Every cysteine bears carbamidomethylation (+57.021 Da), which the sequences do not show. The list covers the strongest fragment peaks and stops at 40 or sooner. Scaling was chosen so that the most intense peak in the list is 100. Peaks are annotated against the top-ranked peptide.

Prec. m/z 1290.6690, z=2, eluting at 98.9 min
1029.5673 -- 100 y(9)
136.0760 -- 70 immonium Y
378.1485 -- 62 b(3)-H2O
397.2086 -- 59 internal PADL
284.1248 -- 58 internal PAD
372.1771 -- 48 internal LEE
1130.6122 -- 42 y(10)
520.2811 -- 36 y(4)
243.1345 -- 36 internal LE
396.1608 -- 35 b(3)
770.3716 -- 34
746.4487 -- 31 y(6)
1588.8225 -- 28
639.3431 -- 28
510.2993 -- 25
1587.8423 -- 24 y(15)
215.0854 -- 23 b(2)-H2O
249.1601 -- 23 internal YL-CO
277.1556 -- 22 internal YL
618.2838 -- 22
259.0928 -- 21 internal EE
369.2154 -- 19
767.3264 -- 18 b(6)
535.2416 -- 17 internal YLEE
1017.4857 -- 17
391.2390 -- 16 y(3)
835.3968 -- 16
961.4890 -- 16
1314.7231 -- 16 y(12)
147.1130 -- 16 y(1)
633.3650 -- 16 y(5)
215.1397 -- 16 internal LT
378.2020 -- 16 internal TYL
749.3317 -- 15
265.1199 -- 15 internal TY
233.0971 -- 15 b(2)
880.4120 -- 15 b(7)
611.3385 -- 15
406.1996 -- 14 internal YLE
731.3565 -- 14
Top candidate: MTYLEELLGTDALTPADLIEMIK
Confidence: 99%
Mods: none; Chemical formula: C115H190N24O38S2; Mass error: +4.7 ppm; Matched intensity: 78%; Bond coverage: 13 of 22; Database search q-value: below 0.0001; Source protein: MinD/ParA family protein (FUT82_06140, A0A0B7GVC9); Location: 329-351; Neutral mass: 2579.323 Da

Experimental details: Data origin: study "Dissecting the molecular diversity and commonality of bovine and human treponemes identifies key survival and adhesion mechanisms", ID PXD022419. Sample details: material: cell pellet. The enzyme used for digestion was trypsin. Mass spectrometer: Q Exactive.